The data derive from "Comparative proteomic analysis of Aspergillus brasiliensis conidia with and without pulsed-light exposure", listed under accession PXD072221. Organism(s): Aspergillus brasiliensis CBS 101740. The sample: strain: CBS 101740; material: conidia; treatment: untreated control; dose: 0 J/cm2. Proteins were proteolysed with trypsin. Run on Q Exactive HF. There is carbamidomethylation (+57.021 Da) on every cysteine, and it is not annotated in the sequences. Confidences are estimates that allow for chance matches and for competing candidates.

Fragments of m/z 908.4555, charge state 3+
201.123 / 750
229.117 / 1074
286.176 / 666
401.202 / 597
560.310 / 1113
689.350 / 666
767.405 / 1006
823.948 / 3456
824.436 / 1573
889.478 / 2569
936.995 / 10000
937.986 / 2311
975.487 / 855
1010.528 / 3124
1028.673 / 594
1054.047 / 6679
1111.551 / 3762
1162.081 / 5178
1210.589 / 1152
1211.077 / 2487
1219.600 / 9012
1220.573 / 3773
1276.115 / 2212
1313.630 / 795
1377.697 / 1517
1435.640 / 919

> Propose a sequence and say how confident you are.
TALDTDSFPELRPYLDSIEASLNR - 99%

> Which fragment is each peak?
201.12	int. SI
229.12	int. LD
286.18	b3
401.20	b4
560.31	y5
689.35	y6
767.41	y13++
823.95	y14++
889.48	y8
937.00	y16++
1010.53	y17++
1054.05	y18++
1111.55	y19++
1162.08	y20++
1210.59	y21-H2O++
1211.08	y21-NH3++
1219.60	y21++
1377.70	y12

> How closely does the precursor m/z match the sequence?
Expected m/z 908.4556; deviation -0.1 ppm.